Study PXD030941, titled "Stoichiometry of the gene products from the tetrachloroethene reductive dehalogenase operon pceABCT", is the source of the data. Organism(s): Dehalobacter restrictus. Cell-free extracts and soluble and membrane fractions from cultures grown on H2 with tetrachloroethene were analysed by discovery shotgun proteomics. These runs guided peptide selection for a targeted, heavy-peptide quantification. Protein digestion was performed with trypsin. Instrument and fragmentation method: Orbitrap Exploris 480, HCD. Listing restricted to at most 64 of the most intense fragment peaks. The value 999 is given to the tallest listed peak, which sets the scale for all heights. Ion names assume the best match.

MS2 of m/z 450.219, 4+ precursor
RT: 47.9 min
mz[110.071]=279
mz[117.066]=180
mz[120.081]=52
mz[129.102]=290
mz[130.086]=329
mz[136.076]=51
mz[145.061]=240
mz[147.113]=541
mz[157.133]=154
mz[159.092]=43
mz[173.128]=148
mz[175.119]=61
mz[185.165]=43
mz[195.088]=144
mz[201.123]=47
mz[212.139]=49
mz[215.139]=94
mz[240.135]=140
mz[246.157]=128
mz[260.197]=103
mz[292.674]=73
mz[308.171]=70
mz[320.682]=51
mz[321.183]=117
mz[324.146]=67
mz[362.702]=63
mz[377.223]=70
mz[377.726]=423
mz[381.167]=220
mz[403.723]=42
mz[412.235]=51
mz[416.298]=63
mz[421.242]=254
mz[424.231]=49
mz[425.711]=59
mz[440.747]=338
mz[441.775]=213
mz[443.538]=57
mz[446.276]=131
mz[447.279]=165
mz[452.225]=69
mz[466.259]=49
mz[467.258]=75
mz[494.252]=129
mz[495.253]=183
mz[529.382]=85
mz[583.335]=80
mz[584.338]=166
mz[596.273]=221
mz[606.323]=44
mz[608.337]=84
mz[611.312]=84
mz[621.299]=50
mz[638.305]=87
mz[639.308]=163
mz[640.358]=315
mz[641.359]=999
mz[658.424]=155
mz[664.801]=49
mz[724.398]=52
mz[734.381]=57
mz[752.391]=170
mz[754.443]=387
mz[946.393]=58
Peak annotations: y1 +R 175.119, y2 +A 246.157, y7^2 425.711, y10^2 +PED 596.273, y11^2 +H 664.801, y11^3 443.538, a2 157.133, H immonium 110.071, F immonium 120.081
Peptide matches:
  AIDGIHPEDEGFRDAR [0.90]
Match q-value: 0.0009 | Species: Dehalobacter restrictus | Measured neutral mass: 1796.847 Da
Probably co-isolated: GSLGHWIK/2 at m/z 449.25, with b2 145.061, y1 147.113, y2 260.197, y3 446.276, b5 452.225, y4 583.335, b6 638.305, y5 640.358